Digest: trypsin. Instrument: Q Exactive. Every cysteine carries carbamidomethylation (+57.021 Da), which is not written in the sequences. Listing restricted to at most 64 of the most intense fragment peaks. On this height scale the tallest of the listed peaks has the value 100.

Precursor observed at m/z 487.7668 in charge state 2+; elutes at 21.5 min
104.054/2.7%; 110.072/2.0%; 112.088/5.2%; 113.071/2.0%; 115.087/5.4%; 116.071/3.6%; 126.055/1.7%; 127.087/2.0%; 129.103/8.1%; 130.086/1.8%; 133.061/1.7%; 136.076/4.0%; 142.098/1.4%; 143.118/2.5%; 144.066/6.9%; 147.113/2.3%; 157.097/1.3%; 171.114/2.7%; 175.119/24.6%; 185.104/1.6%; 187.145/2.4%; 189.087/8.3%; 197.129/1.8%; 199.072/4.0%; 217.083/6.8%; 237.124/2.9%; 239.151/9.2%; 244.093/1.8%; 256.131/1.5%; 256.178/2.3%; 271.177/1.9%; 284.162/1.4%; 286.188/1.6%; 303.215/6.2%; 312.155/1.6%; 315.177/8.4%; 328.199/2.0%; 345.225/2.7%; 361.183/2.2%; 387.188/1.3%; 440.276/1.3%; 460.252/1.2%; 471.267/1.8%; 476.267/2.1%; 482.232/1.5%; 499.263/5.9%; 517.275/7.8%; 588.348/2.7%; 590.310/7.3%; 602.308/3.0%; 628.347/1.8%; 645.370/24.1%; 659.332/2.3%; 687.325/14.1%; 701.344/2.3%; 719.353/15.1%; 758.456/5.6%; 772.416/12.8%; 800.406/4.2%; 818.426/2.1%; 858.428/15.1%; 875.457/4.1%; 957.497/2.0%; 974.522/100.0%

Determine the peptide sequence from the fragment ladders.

Precursor record: m/z 487.7668 | charge 2+ | neutral mass 973.519 Da.

y ladder from the C-terminus, baseline water + proton = 19.018:
y1 175.119: +156.101 = R
y3 345.225: +170.106 = a gap, perhaps A + V, or G + L/I
y4 476.267: +131.042 = M
y5 590.310: +114.043 = N
y6 719.353: +129.043 = E
y7 875.457: +156.104 = R
Step from the last y ion to MH+: 99.07 = V

b series (read from the N-terminus; start 1.007, a proton):
b2 256.178: +255.171 = a gap, perhaps R + V
b4 499.263: +243.085 = a gap, perhaps D + Q, or E + N, or G + W
b6 687.325: +188.062 = a gap, perhaps G + M, or S + T
b7 800.406: +113.081 = L/I
Last b -> MH+ - H2O (whole peptide): 156.11 = R

b 687.325 plus y 345.225 differs from the neutral mass plus two protons by 57.02 = G

The peptide matched here is VRENMGLR; its mass is calculated as 973.513 Da. The mass differences alone cannot distinguish L from I.

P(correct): 99%
Identified fragments: immonium M at 104.054 | immonium R-NH3 at 112.088 | y1 at 175.119 | b2-NH3 at 239.151 | b2 at 256.178 | y2-NH3 at 271.177 | y3-NH3 at 328.199 | y3 at 345.225 | a4 at 471.267 | y4 at 476.267 | b4-NH3 at 482.232 | b4 at 499.263 | y5 at 590.310 | a6 at 659.332 | b6 at 687.325 | y6-H2O at 701.344 | y6 at 719.353 | a7 at 772.416 | b7 at 800.406 | y7-NH3 at 858.428 | y7 at 875.457 | precursor at 974.522